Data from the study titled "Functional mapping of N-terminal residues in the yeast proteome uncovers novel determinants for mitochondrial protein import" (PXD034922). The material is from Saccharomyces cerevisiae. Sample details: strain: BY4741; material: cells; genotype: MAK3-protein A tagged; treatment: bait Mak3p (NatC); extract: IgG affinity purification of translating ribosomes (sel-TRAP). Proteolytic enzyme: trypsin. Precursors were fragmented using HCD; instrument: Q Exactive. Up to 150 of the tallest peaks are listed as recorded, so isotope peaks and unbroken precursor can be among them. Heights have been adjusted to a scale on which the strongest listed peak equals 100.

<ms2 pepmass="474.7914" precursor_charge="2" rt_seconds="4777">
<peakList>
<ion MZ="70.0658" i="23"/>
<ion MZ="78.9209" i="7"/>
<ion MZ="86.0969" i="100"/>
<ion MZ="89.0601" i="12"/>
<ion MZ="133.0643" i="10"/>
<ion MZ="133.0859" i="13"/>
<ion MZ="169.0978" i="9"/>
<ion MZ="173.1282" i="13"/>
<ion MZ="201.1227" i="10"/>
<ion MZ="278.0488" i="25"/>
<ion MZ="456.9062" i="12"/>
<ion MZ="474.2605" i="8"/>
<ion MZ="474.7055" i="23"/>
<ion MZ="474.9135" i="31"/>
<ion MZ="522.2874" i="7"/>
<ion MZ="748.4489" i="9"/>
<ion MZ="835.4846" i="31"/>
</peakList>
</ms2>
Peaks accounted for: imm. L/I (86.0969), y7 (835.4846), a2 (173.1282), b2 (201.1227), y6 (748.4489), y4 (522.2874)
Best candidate: ISLLDLFK
Confidence: 90%
Modified residues: none | Calculated monoisotopic mass: 947.5692 Da | Cleavages seen: 3 of 7 | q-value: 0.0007 | Organism: Saccharomyces cerevisiae | Observed mass: 947.568 Da | Residues the ladder does not order: D5-K8